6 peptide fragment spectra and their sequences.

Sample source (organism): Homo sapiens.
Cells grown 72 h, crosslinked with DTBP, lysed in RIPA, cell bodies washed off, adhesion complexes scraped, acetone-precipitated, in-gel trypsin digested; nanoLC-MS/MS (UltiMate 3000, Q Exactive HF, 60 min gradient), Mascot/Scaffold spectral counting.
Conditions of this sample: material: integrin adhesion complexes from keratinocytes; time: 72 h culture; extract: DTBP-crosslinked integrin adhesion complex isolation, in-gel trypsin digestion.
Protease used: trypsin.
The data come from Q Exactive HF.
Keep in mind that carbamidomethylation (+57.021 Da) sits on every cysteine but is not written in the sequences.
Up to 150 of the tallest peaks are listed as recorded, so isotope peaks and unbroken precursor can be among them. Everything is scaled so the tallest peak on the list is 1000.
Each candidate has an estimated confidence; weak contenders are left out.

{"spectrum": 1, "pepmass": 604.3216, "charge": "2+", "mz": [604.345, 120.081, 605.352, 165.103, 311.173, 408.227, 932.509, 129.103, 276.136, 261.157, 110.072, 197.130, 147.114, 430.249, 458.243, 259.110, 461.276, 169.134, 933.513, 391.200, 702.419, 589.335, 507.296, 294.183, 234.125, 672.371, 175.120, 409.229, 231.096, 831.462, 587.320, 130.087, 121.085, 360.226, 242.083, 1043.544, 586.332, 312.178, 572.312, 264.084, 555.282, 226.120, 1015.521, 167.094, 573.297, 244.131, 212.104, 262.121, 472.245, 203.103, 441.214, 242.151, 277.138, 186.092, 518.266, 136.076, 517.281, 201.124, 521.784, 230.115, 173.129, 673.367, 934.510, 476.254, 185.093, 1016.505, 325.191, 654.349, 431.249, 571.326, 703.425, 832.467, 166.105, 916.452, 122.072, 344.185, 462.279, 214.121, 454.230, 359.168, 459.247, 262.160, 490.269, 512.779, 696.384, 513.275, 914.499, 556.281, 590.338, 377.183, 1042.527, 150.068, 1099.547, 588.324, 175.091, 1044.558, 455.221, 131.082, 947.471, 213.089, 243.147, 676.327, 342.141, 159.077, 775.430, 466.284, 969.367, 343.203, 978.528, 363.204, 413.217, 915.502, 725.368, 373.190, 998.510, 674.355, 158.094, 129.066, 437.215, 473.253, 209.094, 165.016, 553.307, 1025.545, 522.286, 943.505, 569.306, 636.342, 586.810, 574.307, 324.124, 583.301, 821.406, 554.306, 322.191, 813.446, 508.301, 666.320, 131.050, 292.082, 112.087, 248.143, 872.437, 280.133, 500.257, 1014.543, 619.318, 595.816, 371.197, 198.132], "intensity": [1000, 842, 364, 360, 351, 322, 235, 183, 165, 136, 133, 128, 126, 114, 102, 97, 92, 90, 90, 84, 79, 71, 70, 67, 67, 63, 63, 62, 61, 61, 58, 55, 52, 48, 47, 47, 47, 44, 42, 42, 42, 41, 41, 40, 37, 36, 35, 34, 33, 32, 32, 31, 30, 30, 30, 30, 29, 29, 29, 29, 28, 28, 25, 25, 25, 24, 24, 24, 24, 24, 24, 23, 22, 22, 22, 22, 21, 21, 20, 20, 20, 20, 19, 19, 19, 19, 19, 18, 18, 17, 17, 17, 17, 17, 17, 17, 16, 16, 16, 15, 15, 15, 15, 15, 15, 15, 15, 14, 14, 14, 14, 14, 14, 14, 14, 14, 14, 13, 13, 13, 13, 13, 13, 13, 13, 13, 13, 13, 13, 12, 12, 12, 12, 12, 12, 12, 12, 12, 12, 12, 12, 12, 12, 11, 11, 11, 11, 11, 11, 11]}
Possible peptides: {"FQTEIQTVNK": "almost certain, 99%"}
Elemental formula: C53H86N14O18
Calculated monoisotopic mass: 1206.6245 Da
Precursor error: +3.5 ppm
Measured neutral mass: 1206.629 Da
Peak assignments:
120.081: immonium F
932.509: y8
129.103: y1-H2O
276.136: b2
261.157: y2
147.114: y1
458.243: y8-NH3++
259.110: b2-NH3
461.276: y4
933.513: y8 isotope
702.419: y6
589.335: y5
831.462: y7
130.087: y1-NH3
121.085: immonium F isotope
360.226: y3
1043.544: y9-NH3
572.312: y5-NH3
244.131: y2-NH3
472.245: internal QTEI
277.138: b2 isotope
521.784: y9-H2O++
934.510: y8 2nd isotope
571.326: y5-H2O
703.425: y6 isotope
832.467: y7 isotope
344.185: internal TEI
462.279: y4 isotope
262.160: y2 isotope
914.499: y8-H2O
590.338: y5 isotope
377.183: b3
243.147: y2-H2O
343.203: y3-NH3
915.502: y8-H2O isotope
473.253: internal QTEI isotope
522.286: y9-H2O++ isotope
813.446: y7-H2O
248.143: a2
619.318: b5
371.197: internal EIQ

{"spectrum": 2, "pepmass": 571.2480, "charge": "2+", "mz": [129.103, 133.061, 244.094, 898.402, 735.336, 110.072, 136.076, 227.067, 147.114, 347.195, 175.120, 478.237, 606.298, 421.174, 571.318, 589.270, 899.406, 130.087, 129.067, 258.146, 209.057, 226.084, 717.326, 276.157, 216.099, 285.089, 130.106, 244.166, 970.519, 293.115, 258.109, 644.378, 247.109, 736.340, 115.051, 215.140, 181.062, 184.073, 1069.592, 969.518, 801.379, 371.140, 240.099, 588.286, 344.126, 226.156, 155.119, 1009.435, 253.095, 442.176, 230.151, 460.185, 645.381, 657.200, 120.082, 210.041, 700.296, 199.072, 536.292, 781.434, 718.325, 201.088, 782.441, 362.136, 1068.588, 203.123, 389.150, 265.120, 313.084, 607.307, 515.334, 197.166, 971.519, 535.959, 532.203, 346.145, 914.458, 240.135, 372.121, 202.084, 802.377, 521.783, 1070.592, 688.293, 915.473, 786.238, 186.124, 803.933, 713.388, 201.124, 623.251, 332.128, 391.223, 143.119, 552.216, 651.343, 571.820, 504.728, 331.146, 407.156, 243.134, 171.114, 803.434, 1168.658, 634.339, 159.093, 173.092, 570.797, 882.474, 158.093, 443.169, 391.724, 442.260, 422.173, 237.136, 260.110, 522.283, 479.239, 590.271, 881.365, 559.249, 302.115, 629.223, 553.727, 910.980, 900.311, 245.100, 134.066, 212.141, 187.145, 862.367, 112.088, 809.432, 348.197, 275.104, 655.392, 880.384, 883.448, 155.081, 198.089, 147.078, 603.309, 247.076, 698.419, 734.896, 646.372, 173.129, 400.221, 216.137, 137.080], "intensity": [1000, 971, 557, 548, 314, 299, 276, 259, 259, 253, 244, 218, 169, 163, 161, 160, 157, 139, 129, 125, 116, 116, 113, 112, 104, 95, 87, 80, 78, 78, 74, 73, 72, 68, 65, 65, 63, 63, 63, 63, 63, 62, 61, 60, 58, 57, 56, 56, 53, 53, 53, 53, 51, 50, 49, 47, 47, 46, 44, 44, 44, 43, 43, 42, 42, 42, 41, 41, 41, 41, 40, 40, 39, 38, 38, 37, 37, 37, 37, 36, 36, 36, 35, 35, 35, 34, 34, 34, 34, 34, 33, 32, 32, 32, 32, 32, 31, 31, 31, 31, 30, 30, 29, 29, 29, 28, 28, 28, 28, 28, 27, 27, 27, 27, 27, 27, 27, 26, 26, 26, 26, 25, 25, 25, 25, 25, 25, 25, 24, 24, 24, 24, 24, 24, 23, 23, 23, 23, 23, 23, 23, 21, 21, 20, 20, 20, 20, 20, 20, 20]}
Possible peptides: {"DQYEQMAEK": "almost certain, 99%"}
Elemental formula: C47H72N12O19S
Calculated monoisotopic mass: 1140.4757 Da
Precursor error: +5.0 ppm
Measured neutral mass: 1140.481 Da
Peak assignments:
129.103: y1-H2O
244.094: b2
898.402: y7
735.336: y6
136.076: immonium Y
227.067: b2-NH3
147.114: y1
347.195: y3
478.237: y4
606.298: y5
421.174: internal QYE
589.270: y5-NH3
899.406: y7 isotope
130.087: y1-NH3
258.146: y2-H2O
226.084: b2-H2O
717.326: y6-H2O
276.157: y2
216.099: a2
130.106: y1-H2O isotope
736.340: y6 isotope
588.286: y5-H2O
1009.435: y8-NH3
460.185: internal EQMA
718.325: y6-H2O isotope
389.150: b3-H2O
607.307: y5 isotope
332.128: internal MAE
552.216: internal YEQM
504.728: y8-H2O++
331.146: internal QMA
407.156: b3
479.239: y4 isotope
590.271: y5-NH3 isotope
245.100: b2 isotope
348.197: y3 isotope
880.384: y7-H2O
137.080: immonium Y isotope

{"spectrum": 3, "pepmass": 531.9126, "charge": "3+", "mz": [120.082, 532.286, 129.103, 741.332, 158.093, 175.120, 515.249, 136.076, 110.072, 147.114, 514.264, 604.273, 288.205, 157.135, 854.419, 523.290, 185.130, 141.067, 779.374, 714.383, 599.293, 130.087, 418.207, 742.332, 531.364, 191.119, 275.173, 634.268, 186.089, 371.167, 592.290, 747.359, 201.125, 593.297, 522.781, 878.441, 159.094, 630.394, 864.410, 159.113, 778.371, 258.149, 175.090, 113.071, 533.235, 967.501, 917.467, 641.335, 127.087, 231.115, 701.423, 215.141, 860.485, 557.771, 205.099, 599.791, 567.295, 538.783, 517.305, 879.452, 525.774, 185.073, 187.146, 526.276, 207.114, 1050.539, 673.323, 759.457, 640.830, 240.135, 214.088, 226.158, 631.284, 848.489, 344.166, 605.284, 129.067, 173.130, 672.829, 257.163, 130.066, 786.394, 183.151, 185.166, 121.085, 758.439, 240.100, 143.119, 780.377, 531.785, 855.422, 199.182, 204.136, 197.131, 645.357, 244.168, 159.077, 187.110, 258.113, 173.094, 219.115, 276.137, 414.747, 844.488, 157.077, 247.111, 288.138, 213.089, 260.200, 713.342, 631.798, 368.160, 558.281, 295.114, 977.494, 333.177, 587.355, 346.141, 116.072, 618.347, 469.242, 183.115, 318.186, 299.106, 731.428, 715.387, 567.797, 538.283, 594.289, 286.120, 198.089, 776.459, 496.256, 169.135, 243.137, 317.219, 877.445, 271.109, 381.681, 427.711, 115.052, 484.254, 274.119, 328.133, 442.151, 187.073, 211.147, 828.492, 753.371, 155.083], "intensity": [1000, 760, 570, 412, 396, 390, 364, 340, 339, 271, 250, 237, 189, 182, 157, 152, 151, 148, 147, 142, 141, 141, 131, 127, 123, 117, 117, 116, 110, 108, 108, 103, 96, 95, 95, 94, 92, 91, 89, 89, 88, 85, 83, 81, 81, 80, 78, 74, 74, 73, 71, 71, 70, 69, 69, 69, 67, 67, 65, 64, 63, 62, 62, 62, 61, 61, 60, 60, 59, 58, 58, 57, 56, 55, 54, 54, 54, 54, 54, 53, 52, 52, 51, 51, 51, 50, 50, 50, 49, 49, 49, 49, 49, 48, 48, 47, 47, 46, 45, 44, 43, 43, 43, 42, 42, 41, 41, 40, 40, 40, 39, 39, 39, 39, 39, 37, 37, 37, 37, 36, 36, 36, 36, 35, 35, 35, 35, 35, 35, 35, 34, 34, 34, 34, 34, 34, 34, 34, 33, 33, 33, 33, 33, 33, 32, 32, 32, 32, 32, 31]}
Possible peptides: {"NAFM(ox)M(ox)LIHADQDR": "almost certain, 99%"}
Elemental formula: C66H104N20O22S2
Calculated monoisotopic mass: 1592.7075 Da
Precursor error: +5.3 ppm
Measured neutral mass: 1592.716 Da
Peak assignments:
120.082: immonium F
741.332: y6
158.093: a2
175.120: y1
110.072: immonium H
604.273: y5
854.419: y7
599.293: y10-CH4SO++
418.207: y3
742.332: y6 isotope
186.089: b2
371.167: y6++
967.501: y8
557.771: y9++
599.791: y10-CH4SO++ isotope
525.774: y9-CH4SO++
526.276: y9-CH4SO++ isotope
1050.539: y9-CH4SO
631.284: y10++
121.085: immonium F isotope
855.422: y7 isotope
258.113: y4-H2O++
427.711: y7++
484.254: y8++
442.151: internal FM(ox)M(ox)

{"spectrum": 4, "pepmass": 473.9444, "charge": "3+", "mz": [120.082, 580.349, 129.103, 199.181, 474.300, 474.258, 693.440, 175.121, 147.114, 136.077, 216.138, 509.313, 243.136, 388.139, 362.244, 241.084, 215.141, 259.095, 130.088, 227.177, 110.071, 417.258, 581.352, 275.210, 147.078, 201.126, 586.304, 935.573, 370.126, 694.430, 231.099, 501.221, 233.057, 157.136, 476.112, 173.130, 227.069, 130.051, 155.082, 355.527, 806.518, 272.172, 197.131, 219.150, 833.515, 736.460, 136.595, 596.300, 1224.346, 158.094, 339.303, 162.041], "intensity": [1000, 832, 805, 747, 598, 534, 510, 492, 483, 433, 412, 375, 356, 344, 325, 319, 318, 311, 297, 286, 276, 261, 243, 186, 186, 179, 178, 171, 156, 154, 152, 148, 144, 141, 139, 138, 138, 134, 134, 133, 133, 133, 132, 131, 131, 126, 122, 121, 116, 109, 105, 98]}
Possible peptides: {"LLEEEIIAFSKK": "almost certain, 99%"}
Elemental formula: C66H110N14O20
Calculated monoisotopic mass: 1418.8021 Da
Precursor error: +6.5 ppm
Measured neutral mass: 1418.811 Da
Peak assignments:
120.082: immonium F
580.349: y5
129.103: y1-H2O
199.181: a2
693.440: y6
147.114: y1
216.138: internal SK
509.313: y4
243.136: internal LE
388.139: internal EEE
362.244: y3
241.084: internal EE-H2O
215.141: internal LE-CO
259.095: internal EE
130.088: y1-NH3
227.177: b2
581.352: y5 isotope
275.210: y2
935.573: y8
370.126: internal EEE-H2O
231.099: internal EE-CO
501.221: internal LEEE
806.518: y7
596.300: b5-H2O

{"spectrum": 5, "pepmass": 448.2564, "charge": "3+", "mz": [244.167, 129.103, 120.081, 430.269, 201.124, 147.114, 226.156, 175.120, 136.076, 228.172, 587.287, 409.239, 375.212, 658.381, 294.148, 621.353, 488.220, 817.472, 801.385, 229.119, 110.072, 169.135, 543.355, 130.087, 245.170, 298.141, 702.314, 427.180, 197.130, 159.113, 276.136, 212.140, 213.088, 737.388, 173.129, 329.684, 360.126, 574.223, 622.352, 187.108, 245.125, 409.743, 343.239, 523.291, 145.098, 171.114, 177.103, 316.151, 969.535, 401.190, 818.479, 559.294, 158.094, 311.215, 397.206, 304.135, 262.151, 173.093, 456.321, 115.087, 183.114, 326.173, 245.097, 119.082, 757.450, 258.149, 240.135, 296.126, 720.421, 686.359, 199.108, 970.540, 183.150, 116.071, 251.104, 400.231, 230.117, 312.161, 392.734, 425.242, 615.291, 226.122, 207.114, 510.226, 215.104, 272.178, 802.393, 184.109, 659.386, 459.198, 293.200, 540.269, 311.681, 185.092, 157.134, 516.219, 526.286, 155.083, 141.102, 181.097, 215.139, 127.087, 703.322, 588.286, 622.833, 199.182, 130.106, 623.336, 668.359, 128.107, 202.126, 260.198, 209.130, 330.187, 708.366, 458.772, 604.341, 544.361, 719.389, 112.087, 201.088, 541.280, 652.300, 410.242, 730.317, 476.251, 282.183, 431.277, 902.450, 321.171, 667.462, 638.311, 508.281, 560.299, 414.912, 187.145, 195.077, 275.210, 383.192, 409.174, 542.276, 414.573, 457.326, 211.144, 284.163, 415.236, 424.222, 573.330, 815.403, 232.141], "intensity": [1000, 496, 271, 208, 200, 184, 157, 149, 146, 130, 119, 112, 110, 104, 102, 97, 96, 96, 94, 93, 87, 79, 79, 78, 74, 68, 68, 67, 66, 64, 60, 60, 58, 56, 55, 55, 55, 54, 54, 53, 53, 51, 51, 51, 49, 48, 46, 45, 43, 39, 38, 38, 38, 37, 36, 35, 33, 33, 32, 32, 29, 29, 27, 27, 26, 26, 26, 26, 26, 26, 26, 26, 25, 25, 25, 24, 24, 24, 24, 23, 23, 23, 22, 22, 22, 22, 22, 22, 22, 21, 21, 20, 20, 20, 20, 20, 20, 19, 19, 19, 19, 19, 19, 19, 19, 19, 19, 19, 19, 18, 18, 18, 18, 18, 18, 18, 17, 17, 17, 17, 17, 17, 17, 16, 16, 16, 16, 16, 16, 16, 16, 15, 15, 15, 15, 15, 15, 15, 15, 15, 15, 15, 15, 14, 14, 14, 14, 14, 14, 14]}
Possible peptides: {"TPVEVPVGGFKGR": "highly likely, 90%"}
Elemental formula: C61H99N17O17
Calculated monoisotopic mass: 1341.7405 Da
Precursor error: +5.1 ppm
Measured neutral mass: 1341.747 Da
Peak assignments:
120.081: immonium F
175.120: y1
409.239: y8++
621.353: y6
817.472: y8
622.352: y6 isotope
409.743: y8++ isotope
523.291: y10++
171.114: a2
818.479: y8 isotope
158.094: y1-NH3
720.421: y7
199.108: b2
526.286: b5
181.097: b2-H2O
458.772: y9++
112.087: immonium R-NH3
410.242: y8++ 2nd isotope
508.281: b5-H2O
414.912: y12+++ isotope
414.573: y12+++
232.141: y2

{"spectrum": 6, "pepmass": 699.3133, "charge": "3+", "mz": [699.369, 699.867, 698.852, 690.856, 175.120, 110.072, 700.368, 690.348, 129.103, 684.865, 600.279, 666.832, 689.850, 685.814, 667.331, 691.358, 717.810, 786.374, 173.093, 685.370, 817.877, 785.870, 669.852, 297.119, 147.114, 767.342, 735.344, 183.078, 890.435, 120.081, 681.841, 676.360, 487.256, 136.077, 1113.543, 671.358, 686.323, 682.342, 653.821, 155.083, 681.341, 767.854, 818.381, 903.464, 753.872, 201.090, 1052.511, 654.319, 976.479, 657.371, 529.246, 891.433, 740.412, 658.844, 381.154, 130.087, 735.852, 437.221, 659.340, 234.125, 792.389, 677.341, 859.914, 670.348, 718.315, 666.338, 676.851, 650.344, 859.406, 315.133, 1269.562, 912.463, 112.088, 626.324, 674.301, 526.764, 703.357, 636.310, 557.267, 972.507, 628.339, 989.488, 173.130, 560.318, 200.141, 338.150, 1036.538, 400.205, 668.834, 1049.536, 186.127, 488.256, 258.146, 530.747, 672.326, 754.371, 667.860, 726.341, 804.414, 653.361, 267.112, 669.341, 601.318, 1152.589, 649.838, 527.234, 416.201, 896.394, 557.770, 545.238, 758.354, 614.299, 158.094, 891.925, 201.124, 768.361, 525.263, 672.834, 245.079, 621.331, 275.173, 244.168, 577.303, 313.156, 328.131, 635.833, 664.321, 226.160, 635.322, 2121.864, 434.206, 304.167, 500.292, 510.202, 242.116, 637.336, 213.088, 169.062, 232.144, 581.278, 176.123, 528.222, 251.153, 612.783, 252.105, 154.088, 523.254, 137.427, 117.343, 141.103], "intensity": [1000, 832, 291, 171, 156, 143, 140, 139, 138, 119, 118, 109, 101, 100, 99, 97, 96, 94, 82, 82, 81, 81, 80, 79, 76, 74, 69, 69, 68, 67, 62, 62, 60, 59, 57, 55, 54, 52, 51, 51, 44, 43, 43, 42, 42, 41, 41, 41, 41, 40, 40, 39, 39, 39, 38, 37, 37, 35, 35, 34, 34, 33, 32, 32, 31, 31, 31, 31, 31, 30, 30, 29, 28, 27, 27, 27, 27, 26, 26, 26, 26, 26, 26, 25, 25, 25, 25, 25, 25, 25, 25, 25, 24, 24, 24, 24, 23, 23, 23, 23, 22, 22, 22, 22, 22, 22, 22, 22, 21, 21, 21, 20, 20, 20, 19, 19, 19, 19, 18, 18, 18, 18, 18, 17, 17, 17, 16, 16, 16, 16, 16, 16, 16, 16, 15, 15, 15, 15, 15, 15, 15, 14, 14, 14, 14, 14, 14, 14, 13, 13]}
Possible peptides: {"EANFTVSSM(ox)HGDM(ox)PQKER": "almost certain, 99%"}
Elemental formula: C85H134N26O32S2
Calculated monoisotopic mass: 2094.9099 Da
Precursor error: +3.9 ppm
Measured neutral mass: 2094.918 Da
Peak assignments:
175.120: y1
110.072: immonium H
685.814: y12-CH4SO++
717.810: y12++
786.374: y14-CH4SO++ isotope
173.093: a2
817.877: y14++
785.870: y14-CH4SO++
297.119: b3-H2O
767.342: y13++
183.078: b2-H2O
120.081: immonium F
1113.543: y9
818.381: y14++ isotope
201.090: b2
976.479: y8
657.371: y5
740.412: y6-CH4SO
718.315: y12++ isotope
315.133: b3
912.463: y8-CH4SO
112.088: immonium R-NH3
674.301: y11++
557.267: y9++
560.318: y4
804.414: y6
557.770: y9++ isotope
545.238: b5-H2O
758.354: y13-H2O++
158.094: y1-NH3
525.263: y9-CH4SO++
434.206: internal ANFT
304.167: y2
176.123: y1 isotope